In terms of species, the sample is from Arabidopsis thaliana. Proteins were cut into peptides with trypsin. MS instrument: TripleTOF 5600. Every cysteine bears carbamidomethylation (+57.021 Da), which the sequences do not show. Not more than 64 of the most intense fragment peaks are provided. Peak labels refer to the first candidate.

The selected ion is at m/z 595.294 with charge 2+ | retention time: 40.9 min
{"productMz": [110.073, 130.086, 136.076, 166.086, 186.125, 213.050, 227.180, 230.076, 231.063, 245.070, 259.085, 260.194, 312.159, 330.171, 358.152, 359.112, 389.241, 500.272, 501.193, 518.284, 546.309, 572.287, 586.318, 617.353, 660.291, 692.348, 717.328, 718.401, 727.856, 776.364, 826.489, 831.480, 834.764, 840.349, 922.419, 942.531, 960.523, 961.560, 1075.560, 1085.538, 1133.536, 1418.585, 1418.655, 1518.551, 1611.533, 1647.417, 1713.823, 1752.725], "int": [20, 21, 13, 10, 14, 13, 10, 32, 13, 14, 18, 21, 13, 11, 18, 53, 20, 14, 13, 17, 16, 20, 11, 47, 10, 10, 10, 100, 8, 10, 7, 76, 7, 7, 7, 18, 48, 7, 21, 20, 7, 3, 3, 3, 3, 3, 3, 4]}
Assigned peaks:
y(2) +LK 260.19
y(3) +E 389.24
y(4) +E 518.28
y(5) +V 617.35
y(6) +T 718.40
y(7) +L 831.48
y(8) +E 960.52
y(9) +D 1075.56
b(2) +ND 230.08
y(1)-NH3 130.09
y(4)-H2O 500.27
y(8)-H2O 942.53
b(2)-NH3 213.05
Sequences that fit:
  NDELTVEELK, probability 90%
Chemical formula: C50H84N12O21; Theoretical neutral mass: 1188.5874 Da; Matched intensity: 53%; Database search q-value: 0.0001; Measured neutral mass: 1188.573 Da; Residues the ladder does not order: L9-K10